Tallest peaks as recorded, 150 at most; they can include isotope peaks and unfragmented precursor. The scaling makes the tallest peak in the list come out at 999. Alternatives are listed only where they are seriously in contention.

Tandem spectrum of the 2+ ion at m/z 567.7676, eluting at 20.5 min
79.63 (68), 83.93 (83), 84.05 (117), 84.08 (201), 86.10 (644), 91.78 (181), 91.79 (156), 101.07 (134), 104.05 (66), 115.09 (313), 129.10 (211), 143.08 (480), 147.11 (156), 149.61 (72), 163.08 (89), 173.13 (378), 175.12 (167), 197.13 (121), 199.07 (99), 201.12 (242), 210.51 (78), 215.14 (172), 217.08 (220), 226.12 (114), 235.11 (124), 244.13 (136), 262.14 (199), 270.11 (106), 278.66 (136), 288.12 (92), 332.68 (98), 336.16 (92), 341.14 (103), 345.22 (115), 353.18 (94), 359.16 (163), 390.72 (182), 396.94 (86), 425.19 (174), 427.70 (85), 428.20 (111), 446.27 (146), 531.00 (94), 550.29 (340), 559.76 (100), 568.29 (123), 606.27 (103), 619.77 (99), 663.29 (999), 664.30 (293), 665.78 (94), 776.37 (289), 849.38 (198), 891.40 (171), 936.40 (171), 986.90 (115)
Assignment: AATDLGGSAEDK, confident, 99%
PTMs: none
Theoretical neutral mass: 1133.5200 Da
Mass error: +0.5 ppm
Bonds covered: 7 of 11
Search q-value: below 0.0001
From protein: Cone cGMP-specific 3',5'-cyclic phosphodiesterase subunit alpha' (Pde6c, Q91ZQ1)
Observed mass: 1133.521 Da
Residues the ladder does not order: G7-E10
Assignments:
m/z 663.29: y7+
m/z 86.10: imm L/I
m/z 143.08: b2+
m/z 115.09: a2+
m/z 664.30: y7+ isotope
m/z 776.37: y8+
m/z 217.08: internal TD
m/z 129.10: y1-H2O+
m/z 84.08: imm K-NH3
m/z 262.14: y2+
m/z 891.40: y9+
m/z 359.16: b4+
m/z 147.11: y1+
m/z 244.13: b3+
m/z 84.05: imm E-H2O
m/z 226.12: b3-H2O+
m/z 270.11: internal ATD-H2O
m/z 606.27: y6+
m/z 341.14: b4-H2O+
m/z 199.07: internal TD-H2O
m/z 288.12: internal ATD

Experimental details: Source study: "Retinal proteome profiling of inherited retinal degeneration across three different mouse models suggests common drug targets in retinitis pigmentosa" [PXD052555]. Material from Mus musculus was analysed. Sample details: material: retina; genotype: wild type; health: healthy; time: postnatal day 38; setting: dark rearing to postnatal day 28, then cyclic light rearing for 9 days; sex: male. Digestion of the proteins employed trypsin. For these measurements the instrument was Q Exactive and fragmentation was done by HCD.